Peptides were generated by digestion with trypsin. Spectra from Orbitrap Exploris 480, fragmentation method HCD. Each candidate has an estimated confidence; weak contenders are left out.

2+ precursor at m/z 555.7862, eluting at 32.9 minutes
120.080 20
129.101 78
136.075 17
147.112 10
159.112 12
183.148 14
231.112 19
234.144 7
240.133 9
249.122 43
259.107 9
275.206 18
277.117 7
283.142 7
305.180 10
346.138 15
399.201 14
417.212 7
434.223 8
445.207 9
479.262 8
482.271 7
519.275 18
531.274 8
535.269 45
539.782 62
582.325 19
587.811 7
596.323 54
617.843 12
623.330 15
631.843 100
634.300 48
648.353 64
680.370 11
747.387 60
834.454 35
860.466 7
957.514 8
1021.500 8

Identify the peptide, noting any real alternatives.
EFSVITEASK, high

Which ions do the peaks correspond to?
129.101 (y1-H2O+); 648.353 (y6+); 535.269 (y5+); 249.122 (a2+); 834.454 (y8+); 120.080 (immonium F); 346.138 (b3-H2O+); 147.112 (y1+); 305.180 (y3+); 445.207 (b4-H2O+); 259.107 (b2-H2O+); 434.223 (y4+); 234.144 (y2+); 277.117 (b2+)

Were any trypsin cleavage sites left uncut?
It has none.

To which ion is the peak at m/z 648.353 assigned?
It is y6+ at m/z 648.353: the last 6 residues (ITEASK), charge 1+.

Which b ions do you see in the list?
b2.

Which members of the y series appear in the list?
y1, y2, y3, y4, y5, y6 and y8.